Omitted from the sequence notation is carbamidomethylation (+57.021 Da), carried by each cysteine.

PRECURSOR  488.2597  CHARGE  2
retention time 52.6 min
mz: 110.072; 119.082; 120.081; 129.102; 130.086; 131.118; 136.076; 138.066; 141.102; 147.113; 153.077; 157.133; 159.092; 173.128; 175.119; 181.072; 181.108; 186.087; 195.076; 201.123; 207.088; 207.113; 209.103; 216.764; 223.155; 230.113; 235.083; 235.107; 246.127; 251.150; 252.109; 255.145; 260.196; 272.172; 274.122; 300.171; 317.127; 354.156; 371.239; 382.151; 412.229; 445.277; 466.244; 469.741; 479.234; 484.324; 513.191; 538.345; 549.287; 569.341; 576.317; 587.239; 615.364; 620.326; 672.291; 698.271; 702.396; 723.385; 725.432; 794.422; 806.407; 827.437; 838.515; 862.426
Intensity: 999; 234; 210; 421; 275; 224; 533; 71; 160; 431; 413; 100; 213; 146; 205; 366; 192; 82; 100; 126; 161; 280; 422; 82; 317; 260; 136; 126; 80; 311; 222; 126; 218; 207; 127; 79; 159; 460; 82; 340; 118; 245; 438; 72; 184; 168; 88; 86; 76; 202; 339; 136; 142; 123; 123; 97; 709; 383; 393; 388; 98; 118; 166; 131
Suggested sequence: LCSMIVPR (prob. 0.90)
Modified residues: only the fixed ones
Chemical formula: C41H74N12O11S2
Theoretical neutral mass: 974.5041 Da
Mass error: +0.7 ppm
Share of listed intensity explained: 13%
Bonds covered: 7 of 7
Protein match: Vacuolar H-ATPase V1 sector, subunit C (A0A0F7SUN0)
Observed mass: 974.505 Da
Order not fixed by the main ion series: none
Labelled peaks:
702.396  y6
272.172  y2
175.119  y1
484.324  y4
615.364  y5
862.426  y7
274.122  b2
255.145  y2-NH3
371.239  y3
246.127  a2

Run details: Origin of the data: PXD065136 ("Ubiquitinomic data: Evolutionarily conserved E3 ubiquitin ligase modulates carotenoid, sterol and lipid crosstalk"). Sample organism: Phaffia rhodozyma. Sample conditions: strain: CBS 6938; genotype: wild type; material: cells; time: 12 h culture; extract: K-ε-GG ubiquitin remnant peptide enrichment. Proteins were subjected to digestion with trypsin. Spectra were acquired by HCD fragmentation; the instrument was Q Exactive HF-X.